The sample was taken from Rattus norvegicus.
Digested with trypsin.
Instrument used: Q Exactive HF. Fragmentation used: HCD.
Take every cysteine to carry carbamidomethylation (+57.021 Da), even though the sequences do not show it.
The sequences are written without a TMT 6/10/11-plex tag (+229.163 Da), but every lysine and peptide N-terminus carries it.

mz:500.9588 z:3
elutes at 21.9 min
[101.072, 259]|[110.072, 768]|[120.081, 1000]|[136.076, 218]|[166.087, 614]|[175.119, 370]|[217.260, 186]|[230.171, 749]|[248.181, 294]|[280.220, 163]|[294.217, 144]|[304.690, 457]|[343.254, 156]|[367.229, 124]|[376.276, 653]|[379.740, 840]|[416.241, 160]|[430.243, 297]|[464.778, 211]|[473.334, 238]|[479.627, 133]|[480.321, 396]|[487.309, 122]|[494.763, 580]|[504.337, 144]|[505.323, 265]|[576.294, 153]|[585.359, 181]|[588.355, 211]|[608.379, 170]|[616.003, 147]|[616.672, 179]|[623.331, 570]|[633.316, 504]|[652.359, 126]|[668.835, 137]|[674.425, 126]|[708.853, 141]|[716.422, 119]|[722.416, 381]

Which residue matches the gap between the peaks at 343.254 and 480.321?
Gap 137.067: histidine (H), residue mass 137.059.

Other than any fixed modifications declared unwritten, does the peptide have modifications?
Yes, oxidation on M6.

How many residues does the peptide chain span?
8 residues long.

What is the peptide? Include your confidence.
1. LHQLQM(ox)EK (0.99)

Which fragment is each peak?
immonium Q 101.072, immonium H 110.072, intact tag 230.171, b3²⁺ 304.690, b1 343.254, y1 376.276, prec-CH4SO³⁺ 479.627, b2 480.321, y2-H2O 487.309, y2 505.323, b3 608.379, y3 652.359, y4-CH4SO 716.422

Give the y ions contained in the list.
y1, y2 and y3.

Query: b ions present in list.
b1, b2 and b3.